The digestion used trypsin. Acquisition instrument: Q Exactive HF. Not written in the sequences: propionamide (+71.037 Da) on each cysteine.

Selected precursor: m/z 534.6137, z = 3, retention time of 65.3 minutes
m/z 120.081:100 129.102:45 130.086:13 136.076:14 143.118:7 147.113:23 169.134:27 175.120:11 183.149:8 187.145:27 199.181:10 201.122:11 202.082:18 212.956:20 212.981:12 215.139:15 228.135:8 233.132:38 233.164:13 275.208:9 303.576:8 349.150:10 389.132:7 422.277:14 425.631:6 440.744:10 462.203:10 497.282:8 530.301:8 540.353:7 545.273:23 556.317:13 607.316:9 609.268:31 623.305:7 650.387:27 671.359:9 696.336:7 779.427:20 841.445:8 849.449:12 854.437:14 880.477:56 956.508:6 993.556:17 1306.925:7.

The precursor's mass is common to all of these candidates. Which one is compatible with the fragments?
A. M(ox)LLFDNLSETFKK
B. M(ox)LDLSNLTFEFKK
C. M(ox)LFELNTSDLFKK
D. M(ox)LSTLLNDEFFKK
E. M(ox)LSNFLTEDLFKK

Answer: E, M(ox)LSNFLTEDLFKK. Match counts for b and y ions: 4 for A, 4 for B, 5 for C, 4 for D and 12 for E.

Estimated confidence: 0.99
Peak identities: 120.081 [imm. F]; 880.477 [y7]; 129.102 [y1-18]; 233.132 [a2]; 609.268 [b5]; 187.145 [internal LT-28]; 650.387 [y5]; 147.113 [y1]; 545.273 [b5-64]; 779.427 [y6]; 202.082 [internal SN]; 993.556 [y8]; 215.139 [internal LT]; 422.277 [y3]; 130.086 [y1-17]; 201.122 [internal LS]; 440.744 [y7^2]; 349.150 [internal SNF]; 462.203 [b4]; 671.359 [y11^2]; 275.208 [y2]; 497.282 [y8^2]